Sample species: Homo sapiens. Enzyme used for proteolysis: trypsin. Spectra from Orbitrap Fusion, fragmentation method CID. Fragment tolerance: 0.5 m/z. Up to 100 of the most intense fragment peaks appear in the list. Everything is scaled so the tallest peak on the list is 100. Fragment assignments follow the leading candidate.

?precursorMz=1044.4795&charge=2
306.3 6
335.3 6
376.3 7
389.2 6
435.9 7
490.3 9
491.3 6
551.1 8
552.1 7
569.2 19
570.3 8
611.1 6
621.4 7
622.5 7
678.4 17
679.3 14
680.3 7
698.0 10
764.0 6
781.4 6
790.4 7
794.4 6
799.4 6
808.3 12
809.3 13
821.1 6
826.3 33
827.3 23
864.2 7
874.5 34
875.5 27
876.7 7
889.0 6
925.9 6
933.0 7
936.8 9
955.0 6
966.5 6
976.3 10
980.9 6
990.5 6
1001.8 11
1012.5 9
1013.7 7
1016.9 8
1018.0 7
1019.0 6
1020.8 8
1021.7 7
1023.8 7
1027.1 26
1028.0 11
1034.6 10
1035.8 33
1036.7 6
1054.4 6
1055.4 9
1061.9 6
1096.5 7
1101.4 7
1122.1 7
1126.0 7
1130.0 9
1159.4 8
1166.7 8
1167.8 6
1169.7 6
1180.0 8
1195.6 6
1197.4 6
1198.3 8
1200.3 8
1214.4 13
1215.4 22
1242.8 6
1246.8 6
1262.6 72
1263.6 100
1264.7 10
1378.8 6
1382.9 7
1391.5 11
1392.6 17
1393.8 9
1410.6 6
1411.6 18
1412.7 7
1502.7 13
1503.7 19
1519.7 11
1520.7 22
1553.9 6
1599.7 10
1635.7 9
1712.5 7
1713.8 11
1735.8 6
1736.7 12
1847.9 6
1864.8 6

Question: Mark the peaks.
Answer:
  376.3 y1 +K(+229.16)
  490.3 y2 +N
  621.4 y3 +M
  678.4 y4 +G
  874.5 y6 +PV
  1034.6 y7 +C(+57.02)
  1262.6 y9 +PM
  1391.5 y10 +E
  1519.7 y11 +Q
  1735.8 y13 +TD
  569.2 b5
  826.3 b7 +QE
  1054.4 b9 +PM
  1214.4 b10 +C(+57.02)
  1410.6 b12 +PV
  1712.5 b15 +GMN
  1502.7 y11-17
  335.3 b3-18
  551.1 b5-18
  808.3 b7-18
  809.3 b7-17
  1197.4 b10-17
  1392.6 b12-18
  1035.8 precursor-18^2+
  570.3 b5 M+1
  827.3 b7 M+1
  1393.8 b12-18 M+1

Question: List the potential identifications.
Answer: HSQTDQEPMC(+57.02)PVGMNK(+229.16)
Confidence: 0.99
Other possibilities: none

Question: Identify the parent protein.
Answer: Collagen alpha-2(IV) chain (COL4A2, P08572), residues 1495 to 1510.

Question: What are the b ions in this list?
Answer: b5, b7, b9, b10, b12 and b15.